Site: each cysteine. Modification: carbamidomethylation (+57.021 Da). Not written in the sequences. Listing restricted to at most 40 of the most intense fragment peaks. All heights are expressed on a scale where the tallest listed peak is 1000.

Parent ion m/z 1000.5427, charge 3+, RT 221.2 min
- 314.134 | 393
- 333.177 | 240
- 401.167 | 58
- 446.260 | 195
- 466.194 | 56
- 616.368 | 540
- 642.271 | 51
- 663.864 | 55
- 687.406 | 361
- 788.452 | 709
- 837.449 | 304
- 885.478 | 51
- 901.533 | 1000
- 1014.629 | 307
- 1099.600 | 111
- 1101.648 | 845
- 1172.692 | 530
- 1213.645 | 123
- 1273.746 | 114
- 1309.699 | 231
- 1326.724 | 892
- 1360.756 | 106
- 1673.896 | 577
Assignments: 314.134 -> int(PTD); 333.177 -> y3; 401.167 -> int(PTDS); 446.260 -> y4; 616.368 -> y6; 663.864 -> b12^2; 687.406 -> y7; 788.452 -> y8; 837.449 -> y17^2; 885.478 -> y18-17^2; 901.533 -> y9; 1014.629 -> y10; 1099.600 -> b10; 1101.648 -> y11; 1172.692 -> y12; 1213.645 -> b11; 1273.746 -> y13; 1309.699 -> b12-17; 1326.724 -> b12; 1360.756 -> y14; 1673.896 -> y17
Match: VTLQLDKSVDNLPTDSTASILTAGLLGEK
Match confidence: almost certain
Modified residues: none
Molecular formula: C130H223N33O47
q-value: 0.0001
Protein: Phospholipid ABC transporter binding protein (mlaD, Q88P92)
Location: 82-110
Observed mass: 2998.606 Da
Residues whose order the peaks leave open: V1-D10, P13-D15, G24-L25, G27-K29

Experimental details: The specimen is from Pseudomonas putida KT2440. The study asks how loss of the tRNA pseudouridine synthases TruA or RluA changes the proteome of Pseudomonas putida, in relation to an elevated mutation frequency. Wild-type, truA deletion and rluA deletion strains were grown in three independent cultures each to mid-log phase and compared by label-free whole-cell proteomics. Sample details: strain: PaW85 (KT2440 isogenic); material: whole cells; genotype: truA deletion; medium: M9 glucose + casamino acids; time: mid-log phase. Digestion protease: trypsin. MS instrument: LTQ Orbitrap XL.